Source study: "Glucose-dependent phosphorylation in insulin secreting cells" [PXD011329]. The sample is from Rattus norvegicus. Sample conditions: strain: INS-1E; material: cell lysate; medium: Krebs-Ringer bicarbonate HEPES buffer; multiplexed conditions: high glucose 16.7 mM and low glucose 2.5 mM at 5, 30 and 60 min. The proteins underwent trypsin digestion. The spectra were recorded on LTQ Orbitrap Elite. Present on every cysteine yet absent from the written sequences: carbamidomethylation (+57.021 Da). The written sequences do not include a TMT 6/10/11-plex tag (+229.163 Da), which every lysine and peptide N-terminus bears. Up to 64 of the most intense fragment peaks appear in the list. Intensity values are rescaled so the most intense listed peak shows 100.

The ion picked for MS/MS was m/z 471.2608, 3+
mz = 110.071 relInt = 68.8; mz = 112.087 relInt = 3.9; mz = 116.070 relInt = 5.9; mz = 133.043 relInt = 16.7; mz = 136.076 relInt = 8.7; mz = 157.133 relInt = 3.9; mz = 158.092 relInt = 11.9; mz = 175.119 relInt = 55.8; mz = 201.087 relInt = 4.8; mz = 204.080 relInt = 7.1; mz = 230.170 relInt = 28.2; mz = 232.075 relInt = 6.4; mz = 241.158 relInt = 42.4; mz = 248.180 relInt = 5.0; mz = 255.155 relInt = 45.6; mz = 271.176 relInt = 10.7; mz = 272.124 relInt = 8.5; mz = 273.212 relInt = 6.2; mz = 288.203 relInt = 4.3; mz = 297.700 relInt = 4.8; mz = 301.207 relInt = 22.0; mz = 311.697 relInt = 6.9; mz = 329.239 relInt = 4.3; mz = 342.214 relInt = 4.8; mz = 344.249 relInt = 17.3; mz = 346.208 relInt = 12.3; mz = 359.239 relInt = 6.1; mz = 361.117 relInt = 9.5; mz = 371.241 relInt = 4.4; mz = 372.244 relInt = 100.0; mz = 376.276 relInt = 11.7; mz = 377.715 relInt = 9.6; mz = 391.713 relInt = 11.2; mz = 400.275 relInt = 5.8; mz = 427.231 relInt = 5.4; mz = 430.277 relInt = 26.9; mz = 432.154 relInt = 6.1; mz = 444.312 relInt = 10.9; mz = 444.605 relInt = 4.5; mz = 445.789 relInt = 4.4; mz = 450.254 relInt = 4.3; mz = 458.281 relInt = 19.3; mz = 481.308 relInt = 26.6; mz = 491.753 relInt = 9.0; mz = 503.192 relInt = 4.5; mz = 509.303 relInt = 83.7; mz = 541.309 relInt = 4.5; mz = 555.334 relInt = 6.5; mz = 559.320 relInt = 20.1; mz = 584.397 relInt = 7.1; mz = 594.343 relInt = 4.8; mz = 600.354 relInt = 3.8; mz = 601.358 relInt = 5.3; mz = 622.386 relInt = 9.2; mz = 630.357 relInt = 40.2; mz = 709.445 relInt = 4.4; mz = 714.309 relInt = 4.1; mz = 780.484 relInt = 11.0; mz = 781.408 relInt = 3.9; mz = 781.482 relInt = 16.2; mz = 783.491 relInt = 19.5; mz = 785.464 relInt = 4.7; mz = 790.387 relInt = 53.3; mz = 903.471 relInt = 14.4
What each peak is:
110.07,H immonium
112.09,R-NH3 immonium
133.04,C(cam) immonium
158.09,y1-NH3
175.12,y1
201.09,int AE
204.08,int CA-CO
230.17,cleaved tag
232.08,int CA
255.16,b3^2
271.18,y2-NH3
272.12,int AEA
273.21,a1
288.20,y2
301.21,b1
311.70,b4^2
342.21,y3-NH3
344.25,a2
359.24,y3
361.12,int CAE
372.24,b2
391.71,b5^2
427.23,b6^2
430.28,y4
432.15,int CAEA
481.31,a3
491.75,b7^2
509.30,b3
541.31,y5-H2O
559.32,y5
622.39,b4
630.36,y6
790.39,y7
903.47,y8
Call: AAHLCAEAALR
P(correct): 0.99
Alternatives: none found
Chemical formula: C57[13C]4H103N18[15N]O17S | Monoisotopic mass: 1410.7605 Da | Precursor error: +0.1 ppm | Explained intensity: 75% | Backbone bonds with an ion: 10 of 10 | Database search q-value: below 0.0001 | Source protein: Proliferation-associated protein 2G4 (Pa2g4, Q6AYD3) | Species: Rattus norvegicus | Neutral mass: 1410.761 Da | Stretches of unproven order: none